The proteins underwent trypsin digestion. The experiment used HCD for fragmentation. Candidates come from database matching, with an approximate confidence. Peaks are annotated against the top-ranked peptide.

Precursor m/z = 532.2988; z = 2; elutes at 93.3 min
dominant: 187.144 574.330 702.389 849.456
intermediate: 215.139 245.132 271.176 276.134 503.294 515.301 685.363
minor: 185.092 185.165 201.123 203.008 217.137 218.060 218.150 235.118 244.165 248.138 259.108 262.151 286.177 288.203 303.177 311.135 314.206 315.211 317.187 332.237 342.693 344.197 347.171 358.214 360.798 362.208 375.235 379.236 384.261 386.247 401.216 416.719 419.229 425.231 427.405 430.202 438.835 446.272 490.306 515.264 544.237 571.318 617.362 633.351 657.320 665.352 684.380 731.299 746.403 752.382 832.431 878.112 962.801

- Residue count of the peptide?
  Number of residues: 10.

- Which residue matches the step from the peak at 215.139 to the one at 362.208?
  The gap amounts to 147.069; the matching residue is phenylalanine (F) at residue mass 147.068.

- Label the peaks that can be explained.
  y2 +SR = 262.151; y3 +I = 375.235; y4 +A = 446.272; y5 +G = 503.294; y6 +A = 574.330; y7 +Q = 702.389; y8 +F = 849.456; y8^2 = 425.231; b2 +TL = 215.139; b3 +F = 362.208; y7-H2O = 684.380; y7-NH3 = 685.363; y7-H2O^2 = 342.693; y8-NH3 = 832.431; y8-NH3^2 = 416.719; b3-H2O = 344.197; a2 = 187.144; int IS = 201.123; int FQ-CO = 248.138; int FQ = 276.134; int FQA = 347.171

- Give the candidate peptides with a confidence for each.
  TLFQAGAISR
ID confidence: 0.99

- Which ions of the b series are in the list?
  b2 and b3.

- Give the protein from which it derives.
  Membrane fusion protein, putative (CT0464, Q8KF67), residues 126 to 135.